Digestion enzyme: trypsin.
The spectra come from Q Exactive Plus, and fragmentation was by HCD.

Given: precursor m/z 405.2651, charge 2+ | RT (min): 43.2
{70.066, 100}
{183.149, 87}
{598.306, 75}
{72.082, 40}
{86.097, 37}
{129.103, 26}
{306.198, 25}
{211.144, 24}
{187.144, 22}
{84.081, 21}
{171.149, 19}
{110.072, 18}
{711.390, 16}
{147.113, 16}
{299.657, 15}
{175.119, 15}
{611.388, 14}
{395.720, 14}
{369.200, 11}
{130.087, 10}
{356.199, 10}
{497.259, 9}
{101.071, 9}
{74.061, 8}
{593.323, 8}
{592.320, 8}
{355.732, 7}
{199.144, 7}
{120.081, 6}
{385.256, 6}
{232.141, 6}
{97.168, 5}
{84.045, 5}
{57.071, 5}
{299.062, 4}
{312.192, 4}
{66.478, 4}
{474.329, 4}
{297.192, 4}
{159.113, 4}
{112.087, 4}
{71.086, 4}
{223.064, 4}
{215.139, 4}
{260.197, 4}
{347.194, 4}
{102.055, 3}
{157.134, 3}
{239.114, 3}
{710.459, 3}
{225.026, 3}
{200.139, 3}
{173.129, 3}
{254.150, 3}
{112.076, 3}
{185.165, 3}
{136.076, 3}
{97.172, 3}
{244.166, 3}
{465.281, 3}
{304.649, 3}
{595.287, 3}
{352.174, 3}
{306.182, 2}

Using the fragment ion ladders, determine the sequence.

Precursor neutral mass is 808.516 Da (m/z 405.2651, charge state 2+).

Take water plus a proton (19.018) as the start and read the y series from the C-terminus:
y1 147.113: +128.095 = K
y2 260.197: +113.084 = L/I
y4 474.329: +214.132 = a gap consistent with L/I + T
y5 611.388: +137.059 = H
y6 710.459: +99.071 = V
How far from the last y ion to MH+? 99.06 = V

Partial sequence: VVH<gap 214.132>LK. Any L could be I.

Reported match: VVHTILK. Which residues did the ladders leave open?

Gap 214.132 -> TI (214.132)
Calculated mass 808.517 Da; observed 808.516 Da.

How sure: firm, 98%
What each peak is:
* 147.113 = y(1)
* 260.197 = y(2)
* 474.329 = y(4)
* 611.388 = y(5)
* 306.198 = y(5)^2
* 710.459 = y(6)
* 355.732 = y(6)^2
* 199.144 = b(2)
* 129.103 = y(1)-H2O
* 130.087 = y(1)-NH3
* 297.192 = y(5)-H2O^2
* 171.149 = a(2)
* 465.281 = int HTIL
* 72.082 = immonium V
* 74.061 = immonium T
* 84.081 = immonium K-NH3
* 86.097 = immonium L/I
* 110.072 = immonium H